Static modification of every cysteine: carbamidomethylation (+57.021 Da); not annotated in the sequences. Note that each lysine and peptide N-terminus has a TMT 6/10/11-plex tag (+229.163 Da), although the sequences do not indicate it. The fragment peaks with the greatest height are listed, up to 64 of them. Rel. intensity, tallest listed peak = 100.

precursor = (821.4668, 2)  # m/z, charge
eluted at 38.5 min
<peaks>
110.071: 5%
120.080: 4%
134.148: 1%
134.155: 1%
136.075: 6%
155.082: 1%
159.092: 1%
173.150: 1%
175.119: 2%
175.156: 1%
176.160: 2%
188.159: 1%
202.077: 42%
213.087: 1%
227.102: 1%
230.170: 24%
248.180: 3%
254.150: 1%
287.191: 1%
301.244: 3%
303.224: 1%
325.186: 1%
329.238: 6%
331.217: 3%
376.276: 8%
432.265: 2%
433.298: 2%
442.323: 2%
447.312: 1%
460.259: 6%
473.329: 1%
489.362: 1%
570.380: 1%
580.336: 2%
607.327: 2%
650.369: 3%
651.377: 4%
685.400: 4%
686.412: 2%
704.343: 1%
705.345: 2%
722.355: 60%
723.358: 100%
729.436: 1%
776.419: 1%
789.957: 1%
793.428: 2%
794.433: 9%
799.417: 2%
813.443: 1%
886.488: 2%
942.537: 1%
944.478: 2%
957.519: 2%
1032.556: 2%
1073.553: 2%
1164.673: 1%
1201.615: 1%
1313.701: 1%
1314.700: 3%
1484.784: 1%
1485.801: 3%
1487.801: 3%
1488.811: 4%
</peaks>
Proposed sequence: VIQDAFEYAK (confidence 90%)
PTMs: only the fixed ones; Elemental formula: C71[13C]8H122N14[15N]2O21; Calculated monoisotopic mass: 1640.9180 Da; Explained intensity: 17%; Precursor neutral mass: 1640.919 Da; Residues the ladder does not order: F6-E7
Fragment matches: imm. F (120.080); imm. Y (136.075); cleaved tag (230.170); a1 (301.244); b1 (329.238); y1 (376.276); b2 (442.323); y2 (447.312); b3 (570.380); y5 (886.488); y6 (957.519); b7 (1032.556); y9 (1313.701)

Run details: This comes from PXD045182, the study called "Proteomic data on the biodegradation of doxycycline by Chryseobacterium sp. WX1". The biological source of the sample is Chryseobacterium sp. P567. Sample details: strain: WX1; material: cells; time: 24 h; medium: doxycycline degradation medium. The proteins underwent trypsin digestion. Peptides were fragmented with HCD and the spectra were recorded on Orbitrap Exploris 480.